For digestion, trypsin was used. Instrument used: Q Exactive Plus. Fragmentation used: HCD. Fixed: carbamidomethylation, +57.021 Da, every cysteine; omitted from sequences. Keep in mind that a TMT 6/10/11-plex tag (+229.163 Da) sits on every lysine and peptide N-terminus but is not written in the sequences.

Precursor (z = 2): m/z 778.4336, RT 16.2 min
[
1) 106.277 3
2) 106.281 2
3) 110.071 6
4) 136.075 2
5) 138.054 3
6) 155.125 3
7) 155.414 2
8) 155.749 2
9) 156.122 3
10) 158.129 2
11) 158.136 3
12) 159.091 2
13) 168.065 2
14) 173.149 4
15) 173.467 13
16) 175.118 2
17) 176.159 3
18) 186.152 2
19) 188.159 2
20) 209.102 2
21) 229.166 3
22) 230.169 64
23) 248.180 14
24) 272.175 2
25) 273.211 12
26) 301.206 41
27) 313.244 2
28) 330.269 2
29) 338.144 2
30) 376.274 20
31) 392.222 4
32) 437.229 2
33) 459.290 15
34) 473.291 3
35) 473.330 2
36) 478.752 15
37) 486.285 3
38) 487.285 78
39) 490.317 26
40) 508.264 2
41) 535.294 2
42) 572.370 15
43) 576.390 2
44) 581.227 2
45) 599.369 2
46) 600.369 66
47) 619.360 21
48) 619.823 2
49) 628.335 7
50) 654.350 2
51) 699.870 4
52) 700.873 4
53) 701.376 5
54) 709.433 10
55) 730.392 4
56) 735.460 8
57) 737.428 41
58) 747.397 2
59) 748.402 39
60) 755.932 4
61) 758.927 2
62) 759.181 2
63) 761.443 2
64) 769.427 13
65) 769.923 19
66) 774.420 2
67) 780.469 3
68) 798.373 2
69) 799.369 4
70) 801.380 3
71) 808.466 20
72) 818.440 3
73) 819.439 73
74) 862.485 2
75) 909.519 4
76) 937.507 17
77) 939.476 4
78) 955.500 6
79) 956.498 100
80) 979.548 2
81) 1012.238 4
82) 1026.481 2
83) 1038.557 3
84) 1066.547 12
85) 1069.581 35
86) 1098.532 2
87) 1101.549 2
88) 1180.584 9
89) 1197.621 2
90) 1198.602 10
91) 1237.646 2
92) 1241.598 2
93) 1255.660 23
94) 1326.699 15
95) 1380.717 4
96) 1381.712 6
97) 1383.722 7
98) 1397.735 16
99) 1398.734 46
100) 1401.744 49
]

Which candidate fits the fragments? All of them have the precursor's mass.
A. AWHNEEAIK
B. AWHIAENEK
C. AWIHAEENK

Answer C: AWIHAEENK.

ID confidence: 0.99
Annotation: immonium H = 110.071, immonium W = 159.091, internal HA = 209.102, tag ion = 230.169, a1 = 273.211, b1 = 301.206, internal HAE = 338.144, y1 = 376.274, internal WIH = 437.229, a2 = 459.290, y2-NH3 = 473.291, y6++ = 478.752, b2 = 487.285, y2 = 490.317, internal WIHA = 508.264, y7++ = 535.294, a3 = 572.370, b3 = 600.369, y3 = 619.360, y8-NH3++ = 619.823, y8++ = 628.335, a4 = 709.433, y4-H2O = 730.392, b4 = 737.428, y4 = 748.402, parent-H2O++ = 769.427, parent-NH3++ = 769.923, a5 = 780.469, b5 = 808.466, y5 = 819.439, b6 = 937.507, y6-NH3 = 939.476, y6 = 956.498, a7 = 1038.557, b7 = 1066.547, y7 = 1069.581, b8 = 1180.584, y8-H2O = 1237.646, y8 = 1255.660